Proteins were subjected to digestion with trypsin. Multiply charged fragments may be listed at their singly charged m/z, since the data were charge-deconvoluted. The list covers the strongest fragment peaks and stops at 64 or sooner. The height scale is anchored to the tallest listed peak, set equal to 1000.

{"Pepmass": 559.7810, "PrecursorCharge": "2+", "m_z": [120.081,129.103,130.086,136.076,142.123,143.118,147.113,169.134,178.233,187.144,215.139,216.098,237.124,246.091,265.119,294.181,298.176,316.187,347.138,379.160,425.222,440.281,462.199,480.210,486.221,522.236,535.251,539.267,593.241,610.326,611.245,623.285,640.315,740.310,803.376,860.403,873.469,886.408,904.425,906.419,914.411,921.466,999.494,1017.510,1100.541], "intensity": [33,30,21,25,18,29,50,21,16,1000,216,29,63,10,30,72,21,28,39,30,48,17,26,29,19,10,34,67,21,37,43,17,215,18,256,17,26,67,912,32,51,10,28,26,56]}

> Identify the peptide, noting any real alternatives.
{"TLTYTNMFK": "99%"}

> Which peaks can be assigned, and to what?
120.08 = immonium F; 129.10 = y1-H2O+; 130.09 = y1-NH3+; 136.08 = immonium Y; 147.11 = y1+; 187.14 = a2+; 215.14 = b2+; 216.10 = TN internal; 237.12 = TY-CO internal; 246.09 = NM internal; 265.12 = TY internal; 294.18 = y2+; 298.18 = b3-H2O+; 316.19 = b3+; 347.14 = TNM internal; 379.16 = YTN internal; 425.22 = y3+; 480.21 = TYTN internal; 522.24 = y4-NH3+; 539.27 = y4+; 623.29 = y5-NH3+; 640.32 = y5+; 803.38 = y6+; 886.41 = y7-H2O+; 904.43 = y7+; 999.49 = y8-H2O+; 1017.51 = y8+

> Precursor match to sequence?
The calculated value is m/z 559.7812, and the resulting error is -0.3 ppm.